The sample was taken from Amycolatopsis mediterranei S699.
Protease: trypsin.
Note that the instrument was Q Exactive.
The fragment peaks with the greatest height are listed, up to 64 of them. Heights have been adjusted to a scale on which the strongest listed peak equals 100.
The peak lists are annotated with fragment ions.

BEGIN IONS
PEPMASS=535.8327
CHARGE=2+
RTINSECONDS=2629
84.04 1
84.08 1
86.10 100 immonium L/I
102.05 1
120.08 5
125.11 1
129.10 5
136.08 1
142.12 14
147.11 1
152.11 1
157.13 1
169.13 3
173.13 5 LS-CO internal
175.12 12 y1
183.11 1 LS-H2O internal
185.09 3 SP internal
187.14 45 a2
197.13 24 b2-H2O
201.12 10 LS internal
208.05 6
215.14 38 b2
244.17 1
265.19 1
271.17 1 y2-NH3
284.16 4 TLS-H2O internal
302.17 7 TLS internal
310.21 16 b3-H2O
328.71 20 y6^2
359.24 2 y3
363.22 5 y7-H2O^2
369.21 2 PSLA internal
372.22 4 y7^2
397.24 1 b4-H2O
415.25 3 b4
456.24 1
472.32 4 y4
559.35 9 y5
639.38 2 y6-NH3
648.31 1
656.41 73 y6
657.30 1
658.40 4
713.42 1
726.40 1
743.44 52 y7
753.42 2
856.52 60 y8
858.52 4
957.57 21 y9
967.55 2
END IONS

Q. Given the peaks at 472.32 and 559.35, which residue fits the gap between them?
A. It works out to 87.03, which fits serine (S) (residue mass 87.03).

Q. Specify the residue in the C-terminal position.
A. R, arginine.

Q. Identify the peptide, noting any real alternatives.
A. ITLSPSLALR
Conf.: 99%

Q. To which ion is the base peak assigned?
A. mz=86.10; ion=immonium L/I; description=the immonium ion of leucine or isoleucine